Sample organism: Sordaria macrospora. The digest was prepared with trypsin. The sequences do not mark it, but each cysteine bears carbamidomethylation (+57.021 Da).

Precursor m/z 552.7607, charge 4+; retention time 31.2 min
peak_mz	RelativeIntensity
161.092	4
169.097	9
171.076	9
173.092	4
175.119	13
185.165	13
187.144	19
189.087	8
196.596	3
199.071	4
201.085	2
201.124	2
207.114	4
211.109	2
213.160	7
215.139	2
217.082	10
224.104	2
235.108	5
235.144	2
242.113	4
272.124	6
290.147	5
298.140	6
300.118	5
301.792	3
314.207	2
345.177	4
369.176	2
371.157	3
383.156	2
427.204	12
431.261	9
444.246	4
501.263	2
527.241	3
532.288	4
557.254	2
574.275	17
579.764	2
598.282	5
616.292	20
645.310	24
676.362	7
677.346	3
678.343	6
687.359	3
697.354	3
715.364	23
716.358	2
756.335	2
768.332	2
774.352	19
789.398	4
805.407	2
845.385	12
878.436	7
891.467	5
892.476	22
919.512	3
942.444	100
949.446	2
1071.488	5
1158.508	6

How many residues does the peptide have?
20 amino acid residues.

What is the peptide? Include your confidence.
- SKEVGDVYATSEPAEAFHDR - 99%

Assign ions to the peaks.
- 175.12: y1
- 290.15: y2
- 427.20: y3
- 574.28: y4
- 645.31: y5
- 774.35: y6
- 845.39: y7
- 942.44: y8
- 1071.49: y9
- 1158.51: y10
- 579.76: y10^2
- 345.18: b3
- 173.09: b3^2
- 444.25: b4
- 501.26: b5
- 616.29: b6
- 715.36: b7
- 878.44: b8
- 949.45: b9
- 557.25: y4-NH3
- 756.34: y6-H2O
- 527.24: y9-H2O^2
- 598.28: b6-H2O
- 697.35: b7-H2O
- 161.09: int TS-CO
- 169.10: int PA
- 171.08: int TS-H2O
- 189.09: int TS
- 199.07: int SE-H2O
- 201.09: int AE
- 207.11: int YA-CO
- 217.08: int SE
- 235.11: int YA
- 272.12: int VGD
- 298.14: int EPA
- 369.18: int PAEA

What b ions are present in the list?
b3, b4, b5, b6, b7, b8 and b9.

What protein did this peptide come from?
PCI domain-containing protein (SMACR_03664, A0A8S9A1V5), residues 475 to 494.

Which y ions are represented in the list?
y1, y2, y3, y4, y5, y6, y7, y8, y9 and y10.